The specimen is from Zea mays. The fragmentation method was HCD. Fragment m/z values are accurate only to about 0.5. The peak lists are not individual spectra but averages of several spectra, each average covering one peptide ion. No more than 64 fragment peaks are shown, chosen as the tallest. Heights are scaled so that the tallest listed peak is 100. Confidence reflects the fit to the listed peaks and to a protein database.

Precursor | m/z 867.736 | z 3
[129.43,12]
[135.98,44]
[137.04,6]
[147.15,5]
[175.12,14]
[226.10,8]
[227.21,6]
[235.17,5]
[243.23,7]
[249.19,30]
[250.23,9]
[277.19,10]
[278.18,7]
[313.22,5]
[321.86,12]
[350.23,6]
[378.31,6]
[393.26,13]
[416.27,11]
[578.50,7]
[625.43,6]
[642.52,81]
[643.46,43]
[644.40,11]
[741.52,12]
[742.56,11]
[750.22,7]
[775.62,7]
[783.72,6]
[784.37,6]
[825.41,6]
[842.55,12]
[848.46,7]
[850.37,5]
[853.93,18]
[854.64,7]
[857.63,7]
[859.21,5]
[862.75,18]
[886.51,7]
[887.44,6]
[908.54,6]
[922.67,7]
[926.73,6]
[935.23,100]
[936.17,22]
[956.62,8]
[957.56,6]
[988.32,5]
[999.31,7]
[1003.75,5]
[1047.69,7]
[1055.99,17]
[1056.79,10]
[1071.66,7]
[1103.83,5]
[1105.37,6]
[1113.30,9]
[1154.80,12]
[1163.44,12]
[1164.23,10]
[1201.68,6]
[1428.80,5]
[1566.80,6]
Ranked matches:
1. LYTSYNYMHDLEDNTVPEIQR (0.99)
Matched intensity: 42%; Cleavages seen: 11 of 20
Labelled peaks:
- 175.12: y1
- 416.27: y3
- 642.52: y5
- 321.86: y5^2
- 741.52: y6
- 842.55: y7
- 956.62: y8
- 1071.66: y9
- 1428.80: y12
- 783.72: y13^2
- 1163.44: y19^2
- 277.19: b2
- 378.31: b3
- 625.43: y5-NH3
- 825.41: y7-NH3
- 249.19: a2
- 350.23: a3
- 135.98: immonium Y
- 643.46: y5 13C